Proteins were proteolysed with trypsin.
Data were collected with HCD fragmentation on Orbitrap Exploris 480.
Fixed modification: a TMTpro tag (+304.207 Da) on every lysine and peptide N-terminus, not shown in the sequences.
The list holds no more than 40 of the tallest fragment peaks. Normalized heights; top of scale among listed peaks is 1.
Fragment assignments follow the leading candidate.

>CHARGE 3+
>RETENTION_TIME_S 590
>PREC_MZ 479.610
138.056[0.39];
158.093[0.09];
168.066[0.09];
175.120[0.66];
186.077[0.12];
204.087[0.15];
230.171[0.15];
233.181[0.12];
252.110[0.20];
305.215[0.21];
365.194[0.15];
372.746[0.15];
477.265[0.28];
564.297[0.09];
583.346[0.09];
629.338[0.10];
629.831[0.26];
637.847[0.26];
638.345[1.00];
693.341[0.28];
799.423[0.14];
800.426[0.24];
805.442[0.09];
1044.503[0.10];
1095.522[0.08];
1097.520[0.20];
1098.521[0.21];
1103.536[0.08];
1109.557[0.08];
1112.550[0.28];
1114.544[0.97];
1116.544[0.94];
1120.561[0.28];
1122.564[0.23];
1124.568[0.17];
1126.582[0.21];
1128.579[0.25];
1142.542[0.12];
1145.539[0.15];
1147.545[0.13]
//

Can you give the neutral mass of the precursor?
The m/z less the proton mass (1.00728), all multiplied by 3, is 1435.808 Da.

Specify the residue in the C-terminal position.
That is arginine (R).

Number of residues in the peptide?
Its length is 7 residues.

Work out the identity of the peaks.
y1-NH3+ (158.09), y1+ (175.12), cleaved tag (305.22), y3++ (372.75), b2+ (477.27), b3+ (564.30), b4+ (693.34)

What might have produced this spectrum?
GDSEHKR
Probability correct: 0.90
Next best: n/a

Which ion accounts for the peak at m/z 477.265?
The ion b2+ gives the peak at m/z 477.265; it corresponds to the first 2 residues (GD), charge 1+.

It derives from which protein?
Myosin-9 (Myh9, Q8VDD5), residues 1241 to 1247.